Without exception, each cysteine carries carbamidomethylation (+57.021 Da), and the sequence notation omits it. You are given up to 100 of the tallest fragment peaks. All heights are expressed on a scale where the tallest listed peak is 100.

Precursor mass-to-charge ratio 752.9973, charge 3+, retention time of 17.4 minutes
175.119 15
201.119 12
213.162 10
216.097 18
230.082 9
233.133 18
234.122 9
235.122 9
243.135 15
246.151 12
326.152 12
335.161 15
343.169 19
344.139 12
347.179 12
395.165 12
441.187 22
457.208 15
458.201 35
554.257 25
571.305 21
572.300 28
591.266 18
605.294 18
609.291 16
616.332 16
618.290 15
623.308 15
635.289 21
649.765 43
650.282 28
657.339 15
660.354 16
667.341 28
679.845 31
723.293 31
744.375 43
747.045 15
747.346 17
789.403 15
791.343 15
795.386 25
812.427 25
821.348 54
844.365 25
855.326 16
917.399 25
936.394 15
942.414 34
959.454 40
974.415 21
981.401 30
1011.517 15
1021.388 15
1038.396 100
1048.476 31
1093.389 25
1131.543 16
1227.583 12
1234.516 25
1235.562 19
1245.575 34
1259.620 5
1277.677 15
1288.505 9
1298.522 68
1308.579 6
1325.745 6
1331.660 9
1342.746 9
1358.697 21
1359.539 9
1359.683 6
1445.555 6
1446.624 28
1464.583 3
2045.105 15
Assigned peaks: 175.12 -> y1+ +R, 246.15 -> y2+ +A, 635.29 -> y5+ +QNM[+15.9949], 821.35 -> y7+ +GE, 981.40 -> y8+ +C, 1038.40 -> y9+ +G, 1298.52 -> y11+ +PY, 649.77 -> y11++, 1445.56 -> y12+ +M[+15.9949], 723.29 -> y12++, 216.10 -> b2+ +NT, 458.20 -> b4+ +QN, 812.43 -> b7+ +LLQ, 959.45 -> b8+ +M[+15.9949], 1021.39 -> y9-NH3+, 1234.52 -> y11-CH4SO+, 326.15 -> b3-H2O+, 554.26 -> b5-NH3+, 667.34 -> b6-NH3+, 795.39 -> b7-NH3+
Possible sequences:
  NTQNLLQM[+15.9949]PYGCGEQNM[+15.9949]AR (prob. 0.99)
Mods: oxidation on M8 and oxidation on M17 | Theoretical neutral mass: 2255.9722 Da | Precursor error: -0.9 ppm | Explained intensity: 39% | Bonds covered: 10 of 18 | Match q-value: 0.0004 | Protein's organism: Bos taurus | Observed mass: 2255.970 Da | Order not fixed by the main ion series: N1-T2, Q3-N4, L5-Q7, P9-Y10, G13-E14, Q15-M17

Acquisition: Protease used: trypsin. These spectra were measured on TripleTOF 5600.